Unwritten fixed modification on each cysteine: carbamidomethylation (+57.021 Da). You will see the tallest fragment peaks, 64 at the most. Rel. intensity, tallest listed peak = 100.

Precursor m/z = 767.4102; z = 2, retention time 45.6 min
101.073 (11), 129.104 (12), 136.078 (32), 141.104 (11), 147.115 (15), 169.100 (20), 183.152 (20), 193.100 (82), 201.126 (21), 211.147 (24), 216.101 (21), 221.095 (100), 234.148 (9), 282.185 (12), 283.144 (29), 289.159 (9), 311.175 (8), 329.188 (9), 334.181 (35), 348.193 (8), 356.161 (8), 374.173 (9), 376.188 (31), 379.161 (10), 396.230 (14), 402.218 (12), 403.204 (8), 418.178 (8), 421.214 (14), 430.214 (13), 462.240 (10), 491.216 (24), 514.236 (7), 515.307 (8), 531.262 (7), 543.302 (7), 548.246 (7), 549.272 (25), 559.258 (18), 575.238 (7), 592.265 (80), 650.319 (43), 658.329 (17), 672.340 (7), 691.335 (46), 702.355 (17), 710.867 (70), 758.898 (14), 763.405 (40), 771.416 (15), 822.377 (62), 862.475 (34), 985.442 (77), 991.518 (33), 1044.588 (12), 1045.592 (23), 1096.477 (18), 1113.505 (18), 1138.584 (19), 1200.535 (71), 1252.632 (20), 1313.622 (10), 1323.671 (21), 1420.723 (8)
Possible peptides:
  IPANFEVITSNNSK, probability 99%
Chemical formula: C67H108N18O23; Monoisotopic mass: 1532.7835 Da; Error: +14.6 ppm; Intensity explained: 39%; Bonds covered: 13 of 13; Source protein: Catabolite control protein A (ccpA, A0AAW9K3S8); Measured neutral mass: 1532.806 Da; Order not fixed by the main ion series: none
Peak identities:
129.104  y1-H2O+
147.115  y1+
183.152  a2+
211.147  b2+
234.148  y2+
282.185  b3+
283.144  PAN internal
348.193  y3+
396.230  b4+
430.214  PANF internal
462.240  y4+
515.307  a5+
531.262  y5-H2O+
543.302  b5+
549.272  y5+
559.258  PANFE internal
650.319  y6+
658.329  PANFEV internal
672.340  b6+
702.355  y13-NH3++
710.867  y13++
758.898  precursor-NH3++
763.405  y7+
771.416  b7+
862.475  y8+
991.518  y9+
1138.584  y10+
1252.632  y11+
1323.671  y12+
1420.723  y13+

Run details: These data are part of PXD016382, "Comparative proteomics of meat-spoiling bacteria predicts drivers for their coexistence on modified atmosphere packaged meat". Sample conditions: material: bacterial cells; medium: meat simulation medium; time: exponential growth phase. Enzymatic digestion was performed using trypsin. Fragment spectra were generated by HCD and measured on Q Exactive HF-X.